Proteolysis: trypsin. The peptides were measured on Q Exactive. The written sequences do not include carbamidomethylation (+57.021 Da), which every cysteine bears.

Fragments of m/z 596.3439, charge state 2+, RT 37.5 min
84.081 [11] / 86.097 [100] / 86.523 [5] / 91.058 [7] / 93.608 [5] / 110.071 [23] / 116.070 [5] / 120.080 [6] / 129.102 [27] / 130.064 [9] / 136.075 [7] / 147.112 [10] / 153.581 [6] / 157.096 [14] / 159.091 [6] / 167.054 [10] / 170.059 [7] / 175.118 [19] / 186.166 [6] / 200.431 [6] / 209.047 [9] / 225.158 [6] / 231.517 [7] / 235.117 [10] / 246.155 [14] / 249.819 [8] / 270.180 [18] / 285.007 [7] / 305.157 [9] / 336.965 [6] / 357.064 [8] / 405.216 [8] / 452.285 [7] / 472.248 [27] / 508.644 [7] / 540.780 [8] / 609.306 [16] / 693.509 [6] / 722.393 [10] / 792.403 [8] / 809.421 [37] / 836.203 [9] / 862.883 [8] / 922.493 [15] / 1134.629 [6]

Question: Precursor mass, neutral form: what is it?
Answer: The value is 1190.673 Da, the product of (m/z − 1.00728) and 2.

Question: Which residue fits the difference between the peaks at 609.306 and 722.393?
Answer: The spacing comes out at 113.087. That corresponds to leucine or isoleucine (L/I), residue mass 113.084.

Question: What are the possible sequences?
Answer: GVILSIHPEAR
Confidence: 99%
Alternatives: n/a

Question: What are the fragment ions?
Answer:
y1 175.118
y2 246.155
y4 472.248
y5 609.306
y5(2+) 305.157
y6 722.393
y7 809.421
y7(2+) 405.216
b2 157.096
b3 270.180
y7-17 792.403
b5-18 452.285
a2 129.102
int. HP 235.117
L/I immonium 86.097
H immonium 110.071

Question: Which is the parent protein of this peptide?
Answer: Adenosyl-chloride synthase (NITMOv2_3319, A0A0K2GGF8), residues 26 to 36.

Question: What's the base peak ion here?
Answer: The signal at m/z 86.097 is annotated L/I immonium: the immonium ion of leucine or isoleucine.

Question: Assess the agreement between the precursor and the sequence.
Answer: The theoretical m/z is 596.3459, which gives an error of -3.3 ppm.